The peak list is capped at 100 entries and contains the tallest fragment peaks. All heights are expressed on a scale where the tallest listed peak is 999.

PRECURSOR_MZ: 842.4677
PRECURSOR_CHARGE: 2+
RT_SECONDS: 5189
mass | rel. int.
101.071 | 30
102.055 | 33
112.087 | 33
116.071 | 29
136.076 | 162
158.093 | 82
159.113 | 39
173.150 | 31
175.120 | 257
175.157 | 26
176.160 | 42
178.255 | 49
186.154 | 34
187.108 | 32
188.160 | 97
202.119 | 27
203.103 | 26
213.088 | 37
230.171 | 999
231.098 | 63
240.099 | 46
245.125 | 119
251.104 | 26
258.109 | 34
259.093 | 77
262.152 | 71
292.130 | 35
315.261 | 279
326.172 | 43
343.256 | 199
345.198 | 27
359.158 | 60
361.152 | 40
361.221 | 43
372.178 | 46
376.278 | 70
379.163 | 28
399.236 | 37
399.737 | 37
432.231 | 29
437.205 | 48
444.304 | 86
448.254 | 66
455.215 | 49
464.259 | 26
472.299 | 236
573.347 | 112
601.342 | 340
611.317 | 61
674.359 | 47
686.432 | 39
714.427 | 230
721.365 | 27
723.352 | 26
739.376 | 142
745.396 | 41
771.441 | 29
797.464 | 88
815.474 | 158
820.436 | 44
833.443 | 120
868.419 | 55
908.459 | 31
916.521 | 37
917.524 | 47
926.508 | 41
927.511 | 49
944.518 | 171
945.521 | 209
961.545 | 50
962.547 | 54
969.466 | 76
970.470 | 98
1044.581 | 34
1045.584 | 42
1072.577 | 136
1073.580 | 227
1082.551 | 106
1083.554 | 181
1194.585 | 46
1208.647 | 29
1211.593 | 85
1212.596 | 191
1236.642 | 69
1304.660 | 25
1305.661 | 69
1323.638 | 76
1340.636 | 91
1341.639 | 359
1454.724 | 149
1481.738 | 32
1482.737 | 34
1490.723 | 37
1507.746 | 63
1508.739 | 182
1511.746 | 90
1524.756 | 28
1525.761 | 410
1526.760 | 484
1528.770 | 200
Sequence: (tmt)-DSLEAYTEAVK(tmt)
Assignment confidence: 90%
Formula: C69[13C]8H124N14[15N]2O25
Precursor error: +4.5 ppm
Intensity explained: 15%
Backbone bonds with an ion: 6 of 10
Order not fixed by the main ion series: L3-E4, T7-V10
Ion assignments: 102.055: immonium E | 136.076: immonium Y | 230.171: intact tag | 345.198: b1 | 376.278: y1 | 432.231: b2 | 674.359: b4 | 745.396: b5 | 908.459: b6
Probably co-isolated: (tmt)-IEELTEQYSVSR (2+), giving 175.120: y1 | 262.152: y2 | 361.221: y3 | 448.254: y4 | 472.299: b2 | 601.342: b3 | 611.317: y5 | 714.427: b4 | 739.376: y6 | 815.474: b5 | 868.419: y7 | 944.518: b6 | 969.466: y8 | 1072.577: b7 | 1082.551: y9 | 1211.593: y10 | 1340.636: y11

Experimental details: Sampled organism(s): Desulfitobacterium hafniense DCB-2. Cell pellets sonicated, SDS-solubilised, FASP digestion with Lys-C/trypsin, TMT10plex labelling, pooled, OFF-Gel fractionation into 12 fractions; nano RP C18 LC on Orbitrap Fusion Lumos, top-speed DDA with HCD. Sample details: strain: DCB-2; material: cells; extract: OFF-Gel peptide fraction; fraction: 01. Peptides were produced with trypsin as the protease. The measurements used Orbitrap Fusion Lumos as the mass spectrometer and HCD for fragmentation.